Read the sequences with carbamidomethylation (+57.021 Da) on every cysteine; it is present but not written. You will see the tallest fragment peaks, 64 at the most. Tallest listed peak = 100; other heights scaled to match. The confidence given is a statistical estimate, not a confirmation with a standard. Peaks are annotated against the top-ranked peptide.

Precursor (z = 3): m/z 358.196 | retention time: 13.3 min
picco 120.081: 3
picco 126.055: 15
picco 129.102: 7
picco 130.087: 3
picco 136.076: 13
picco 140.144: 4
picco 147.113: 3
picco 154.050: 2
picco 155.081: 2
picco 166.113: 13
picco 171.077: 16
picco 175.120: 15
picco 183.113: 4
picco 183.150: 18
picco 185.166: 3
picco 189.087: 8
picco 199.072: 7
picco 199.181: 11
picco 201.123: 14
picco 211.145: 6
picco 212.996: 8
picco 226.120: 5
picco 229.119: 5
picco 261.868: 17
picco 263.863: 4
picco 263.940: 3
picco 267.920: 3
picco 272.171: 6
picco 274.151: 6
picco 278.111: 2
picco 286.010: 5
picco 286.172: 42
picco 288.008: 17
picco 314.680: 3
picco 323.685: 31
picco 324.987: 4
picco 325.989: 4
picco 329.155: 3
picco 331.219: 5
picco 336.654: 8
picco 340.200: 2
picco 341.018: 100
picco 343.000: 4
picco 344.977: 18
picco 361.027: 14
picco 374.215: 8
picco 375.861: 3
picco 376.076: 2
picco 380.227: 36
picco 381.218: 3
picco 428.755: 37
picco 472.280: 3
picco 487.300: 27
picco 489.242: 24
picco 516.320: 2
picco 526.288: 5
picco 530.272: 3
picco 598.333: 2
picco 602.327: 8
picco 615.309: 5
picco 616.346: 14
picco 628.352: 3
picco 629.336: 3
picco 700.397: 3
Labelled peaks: 175.120 y(1) +R, 331.219 y(2) +R, 166.113 y(2)^2, 274.151 y(4)^2 +TD, 323.685 y(5)^2 +V, 380.227 y(6)^2 +I, 428.755 y(7)^2 +P, 286.172 y(7)^3, 526.288 b(5), 530.272 y(4)-17, 628.352 y(5)-18, 629.336 y(5)-17, 314.680 y(5)-18^2, 199.072 b(2)-18, 189.087 a(2)
Plausible peptides:
  ESPIVTDRR | 99%
Mods: none | Monoisotopic mass: 1071.5673 Da | Intensity explained: 32% | Bonds covered: 6 of 8 | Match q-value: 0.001 | Order taken from the database: E1-S2, T6-D7

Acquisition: Enzyme used for proteolysis: trypsin. Peptides were fragmented with HCD and the spectra were recorded on LTQ Orbitrap Elite.